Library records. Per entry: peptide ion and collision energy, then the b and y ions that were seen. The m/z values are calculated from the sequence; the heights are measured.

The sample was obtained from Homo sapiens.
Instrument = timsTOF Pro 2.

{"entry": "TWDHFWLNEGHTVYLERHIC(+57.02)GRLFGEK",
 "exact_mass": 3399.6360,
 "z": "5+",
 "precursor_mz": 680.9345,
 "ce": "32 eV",
 "mzs": [288.134,403.161,480.245,493.730,540.220,540.287,550.751,686.867,687.289,751.388,762.836,807.930,873.368,889.462,938.996,966.483,986.452,989.520,1079.567,1086.560,1100.495,1229.537],
 "intensities": [57,29,52,64,46,71,38,7,37,65,62,79,34,60,55,27,51,100,14,31,12,44],
 "ann": ["b2","b3","y4","b7^2","b4","y9^2","b8^2","y11^2","b5","y12^2","b12^2","y13^2","b6","y14^2","y15^2","y8","b7","y16^2","y9","y18^2","b8","b9"]}

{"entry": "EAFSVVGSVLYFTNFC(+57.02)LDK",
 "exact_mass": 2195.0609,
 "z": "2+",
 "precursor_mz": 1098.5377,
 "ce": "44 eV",
 "mzs": [375.224,435.187,534.256,535.254,633.324,682.323,690.346,777.378,796.366,876.446,897.413,989.530,1044.482,1152.594,1207.545,1299.662,1320.629,1400.710,1419.698,1506.730,1563.751,1662.820],
 "intensities": [50,44,94,39,49,51,44,43,45,33,100,49,11,22,40,51,35,53,31,36,40,22],
 "ann": ["y3","b4","b5","y4","b6","y5","b7","b8","y6","b9","y7","b10","y8","b11","y9","b12","y10","b13","y11","y12","y13","y14"]}

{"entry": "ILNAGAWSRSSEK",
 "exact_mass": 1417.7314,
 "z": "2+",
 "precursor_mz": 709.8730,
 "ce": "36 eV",
 "mzs": [227.175,412.255,540.314,693.353,879.432,950.469,1007.490,1078.528,1192.571,1272.633],
 "intensities": [93,70,100,14,61,51,72,33,61,55],
 "ann": ["b2","b4","b6","y6","y7","y8","y9","y10","y11","b12"]}